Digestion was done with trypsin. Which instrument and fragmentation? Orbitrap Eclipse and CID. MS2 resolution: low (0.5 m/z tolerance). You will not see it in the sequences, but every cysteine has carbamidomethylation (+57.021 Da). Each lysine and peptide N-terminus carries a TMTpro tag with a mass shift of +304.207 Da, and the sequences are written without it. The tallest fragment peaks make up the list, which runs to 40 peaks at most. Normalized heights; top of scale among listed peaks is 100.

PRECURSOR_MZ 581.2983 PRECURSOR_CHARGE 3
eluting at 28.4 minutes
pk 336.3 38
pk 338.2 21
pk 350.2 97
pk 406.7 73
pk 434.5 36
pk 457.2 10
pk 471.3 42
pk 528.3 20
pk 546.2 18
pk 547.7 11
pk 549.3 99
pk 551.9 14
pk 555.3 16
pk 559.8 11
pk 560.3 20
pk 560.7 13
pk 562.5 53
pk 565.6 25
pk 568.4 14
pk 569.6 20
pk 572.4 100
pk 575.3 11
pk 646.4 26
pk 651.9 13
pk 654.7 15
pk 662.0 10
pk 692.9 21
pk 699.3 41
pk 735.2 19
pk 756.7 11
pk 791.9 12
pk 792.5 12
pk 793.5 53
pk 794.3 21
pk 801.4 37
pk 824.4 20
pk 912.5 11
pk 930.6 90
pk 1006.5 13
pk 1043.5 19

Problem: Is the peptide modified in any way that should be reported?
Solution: The answer is no.

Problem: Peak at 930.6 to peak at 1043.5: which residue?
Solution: The observed gap, 112.9, agrees with the residue mass of leucine or isoleucine (L/I), 113.1.

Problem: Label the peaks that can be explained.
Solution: {"572.4": "y5", "801.4": "y7 +ND", "930.6": "y8 +E", "1043.5": "y9 +I", "654.7": "y11^2+ +QH", "434.5": "b1 +E", "562.5": "b2 +Q", "699.3": "b3 +H", "350.2": "b3^2+", "406.7": "b4^2+ +I", "471.3": "b5^2+ +E", "528.3": "b6^2+ +N", "555.3": "y5-17"}

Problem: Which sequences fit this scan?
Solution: EQHIENDPTQAR
P(correct): 99%
Close rivals: none found

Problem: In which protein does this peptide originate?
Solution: Cilia- and flagella-associated protein 97 (Cfap97, Q6ZPR1), residues 102 to 113.

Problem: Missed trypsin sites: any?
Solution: The peptide contains none.

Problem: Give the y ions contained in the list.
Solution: y5, y7, y8, y9 and y11.

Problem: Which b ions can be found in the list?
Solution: b1, b2, b3, b4, b5 and b6.